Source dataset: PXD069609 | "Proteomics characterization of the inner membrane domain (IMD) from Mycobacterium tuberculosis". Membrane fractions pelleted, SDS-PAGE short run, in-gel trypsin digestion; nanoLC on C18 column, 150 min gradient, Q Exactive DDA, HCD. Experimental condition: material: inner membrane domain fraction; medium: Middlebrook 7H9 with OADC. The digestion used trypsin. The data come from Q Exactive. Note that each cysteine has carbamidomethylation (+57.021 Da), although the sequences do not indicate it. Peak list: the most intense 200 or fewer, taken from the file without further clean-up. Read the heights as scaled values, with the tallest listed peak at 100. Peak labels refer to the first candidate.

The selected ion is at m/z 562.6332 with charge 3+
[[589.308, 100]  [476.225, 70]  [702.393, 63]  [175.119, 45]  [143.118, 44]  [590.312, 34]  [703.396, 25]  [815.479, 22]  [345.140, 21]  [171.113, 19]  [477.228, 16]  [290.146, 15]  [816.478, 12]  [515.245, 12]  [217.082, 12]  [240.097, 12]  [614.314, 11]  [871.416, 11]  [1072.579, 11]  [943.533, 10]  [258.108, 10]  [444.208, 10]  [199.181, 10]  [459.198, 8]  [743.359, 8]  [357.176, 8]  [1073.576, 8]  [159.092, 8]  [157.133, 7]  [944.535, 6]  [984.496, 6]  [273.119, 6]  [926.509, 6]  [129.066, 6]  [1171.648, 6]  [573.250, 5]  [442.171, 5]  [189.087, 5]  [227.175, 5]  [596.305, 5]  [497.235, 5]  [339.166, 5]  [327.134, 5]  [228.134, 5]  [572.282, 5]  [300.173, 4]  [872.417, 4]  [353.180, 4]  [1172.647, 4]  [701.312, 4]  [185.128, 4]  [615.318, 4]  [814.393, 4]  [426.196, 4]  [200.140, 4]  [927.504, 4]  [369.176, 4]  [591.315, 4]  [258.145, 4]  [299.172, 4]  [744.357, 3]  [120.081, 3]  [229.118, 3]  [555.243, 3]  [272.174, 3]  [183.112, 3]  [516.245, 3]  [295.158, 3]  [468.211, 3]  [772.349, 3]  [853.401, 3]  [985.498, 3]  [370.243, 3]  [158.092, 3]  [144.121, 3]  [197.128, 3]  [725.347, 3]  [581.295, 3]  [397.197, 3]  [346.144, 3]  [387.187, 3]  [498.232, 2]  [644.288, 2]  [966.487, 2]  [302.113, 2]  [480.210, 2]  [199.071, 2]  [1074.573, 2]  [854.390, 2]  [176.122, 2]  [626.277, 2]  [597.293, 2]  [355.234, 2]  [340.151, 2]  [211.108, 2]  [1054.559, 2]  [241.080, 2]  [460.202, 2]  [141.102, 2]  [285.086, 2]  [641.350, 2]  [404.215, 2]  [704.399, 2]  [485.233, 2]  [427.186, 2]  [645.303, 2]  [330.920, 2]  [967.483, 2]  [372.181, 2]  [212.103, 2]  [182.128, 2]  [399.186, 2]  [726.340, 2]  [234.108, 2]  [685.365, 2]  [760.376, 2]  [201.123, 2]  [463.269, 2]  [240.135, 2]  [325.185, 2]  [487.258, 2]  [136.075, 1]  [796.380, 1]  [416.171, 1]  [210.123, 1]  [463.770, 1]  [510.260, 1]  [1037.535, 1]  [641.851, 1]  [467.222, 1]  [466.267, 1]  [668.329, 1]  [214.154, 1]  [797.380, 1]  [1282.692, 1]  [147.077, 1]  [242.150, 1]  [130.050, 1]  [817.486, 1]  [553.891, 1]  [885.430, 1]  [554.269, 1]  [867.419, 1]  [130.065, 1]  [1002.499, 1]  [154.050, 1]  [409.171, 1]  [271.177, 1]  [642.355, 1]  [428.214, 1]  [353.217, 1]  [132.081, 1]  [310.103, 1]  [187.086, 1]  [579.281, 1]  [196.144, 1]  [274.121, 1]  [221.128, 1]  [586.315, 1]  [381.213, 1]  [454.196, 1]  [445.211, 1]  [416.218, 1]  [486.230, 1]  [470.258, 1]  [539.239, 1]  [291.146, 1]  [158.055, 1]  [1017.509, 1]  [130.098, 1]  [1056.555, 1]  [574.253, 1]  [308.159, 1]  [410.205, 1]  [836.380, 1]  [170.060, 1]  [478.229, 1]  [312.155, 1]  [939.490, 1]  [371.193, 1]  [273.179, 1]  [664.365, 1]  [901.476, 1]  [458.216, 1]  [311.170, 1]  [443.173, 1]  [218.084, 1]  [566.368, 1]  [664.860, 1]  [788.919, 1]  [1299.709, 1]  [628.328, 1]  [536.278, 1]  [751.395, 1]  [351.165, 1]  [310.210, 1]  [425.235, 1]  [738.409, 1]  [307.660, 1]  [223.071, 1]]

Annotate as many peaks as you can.
175.119 y1; 290.146 y2; 476.225 y3; 589.308 y4; 295.158 y4^2; 702.393 y5; 815.479 y6; 943.533 y7; 1072.579 y8; 1171.648 y9; 1299.709 y10; 171.113 b2; 258.145 b3; 387.187 b4; 515.245 b5; 614.314 b6; 743.359 b7; 871.416 b8; 984.496 b9; 158.092 y1-17; 273.119 y2-17; 458.216 y3-18; 459.198 y3-17; 572.282 y4-17; 685.365 y5-17; 926.509 y7-17; 463.269 y7-18^2; 1054.559 y8-18; 641.350 y10-18^2; 240.135 b3-18; 369.176 b4-18; 497.235 b5-18; 596.305 b6-18; 597.293 b6-17; 725.347 b7-18; 853.401 b8-18; 854.390 b8-17; 966.487 b9-18; 143.118 a2; 487.258 a5; 586.315 a6; 189.087 internal-SE-28; 199.071 internal-SE-18; 199.181 internal-LL-28; 200.140 internal-QV-28; 201.123 internal-VE-28; 211.108 internal-VE-18; 214.154 internal-QL-28; 217.082 internal-SE; 227.175 internal-LL; 228.134 internal-QV; 229.118 internal-VE; 240.097 internal-EQ-18; 242.150 internal-QL; 258.108 internal-EQ; 272.174 internal-LW-28; 274.121 internal-WD-28; 300.173 internal-LW; 302.113 internal-WD; 327.134 internal-SEQ-18; 339.166 internal-EQV-18; 345.140 internal-SEQ; 353.180 internal-EQL-18; 355.234 internal-QLL; 357.176 internal-EQV; 371.193 internal-EQL; 444.208 internal-VSEQ; 470.258 internal-VEQL; 485.233 internal-QVEQ; 159.092 imm. W; 144.121 a2 isotope; 176.122 y1 isotope; 218.084 internal-SE isotope; 273.179 internal-LW-28 isotope; 291.146 y2 isotope; 346.144 internal-SEQ isotope; 445.211 internal-VSEQ isotope; 460.202 y3-17 isotope; 463.770 y7-18^2 isotope; 477.228 y3 isotope; 478.229 y3 2nd isotope; 486.230 internal-QVEQ isotope; 498.232 b5-18 isotope; 516.245 b5 isotope; 590.312 y4 isotope; 591.315 y4 2nd isotope; 615.318 b6 isotope; 641.851 y10-18^2 isotope; 642.355 y10-18^2 2nd isotope; 703.396 y5 isotope; 704.399 y5 2nd isotope; 726.340 b7-18 isotope; 744.357 b7 isotope; 816.478 y6 isotope; 817.486 y6 2nd isotope; 872.417 b8 isotope; 927.504 y7-17 isotope; 944.535 y7 isotope; 967.483 b9-18 isotope; 985.498 b9 isotope; 1073.576 y8 isotope; 1074.573 y8 2nd isotope; 1172.647 y9 isotope

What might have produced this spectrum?
1. AVSEQVEQLLLWDR [99%]

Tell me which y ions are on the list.
y1, y2, y3, y4, y5, y6, y7, y8, y9 and y10.

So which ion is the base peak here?
At m/z 589.308: y4, corresponding to the last 4 residues (LWDR), charge 1+.

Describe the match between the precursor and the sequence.
Compared with the calculated m/z (562.6334), the error amounts to -0.4 ppm.

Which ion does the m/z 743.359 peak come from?
The identity of the m/z 743.359 peak is b7: the first 7 residues (AVSEQVE), charge 1+.